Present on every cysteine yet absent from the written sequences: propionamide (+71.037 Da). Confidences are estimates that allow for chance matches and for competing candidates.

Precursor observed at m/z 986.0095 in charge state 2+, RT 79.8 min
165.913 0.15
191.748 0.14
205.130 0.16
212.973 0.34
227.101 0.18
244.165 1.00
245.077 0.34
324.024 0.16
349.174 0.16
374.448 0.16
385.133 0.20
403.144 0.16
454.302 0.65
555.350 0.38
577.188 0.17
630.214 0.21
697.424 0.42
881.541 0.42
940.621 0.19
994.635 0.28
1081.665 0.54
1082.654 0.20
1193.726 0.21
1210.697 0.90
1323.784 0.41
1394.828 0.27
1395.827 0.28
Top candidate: GTDECAIESIALAATPIPK
Posterior probability: 99%
Could also be: nothing close
PTMs: only the fixed ones
Precursor mass error: +0.7 ppm
Backbone bonds with an ion: 11 of 18
Order taken from the database: G1-E4, A11-L12, P16-I17, P18-K19
Interpreted peaks: 244.165: y2, 1210.697: y12, 454.302: y4, 1081.665: y11, 881.541: y9, 697.424: y7, 1323.784: y13, 555.350: y5, 245.077: internal DE, 1395.827: y14+i, 994.635: y10, 1394.828: y14, 630.214: b6-H2O, 385.133: b4-H2O, 577.188: b5, 403.144: b4

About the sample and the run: Sample from Bos taurus. Digest: trypsin. MS instrument: Q Exactive HF.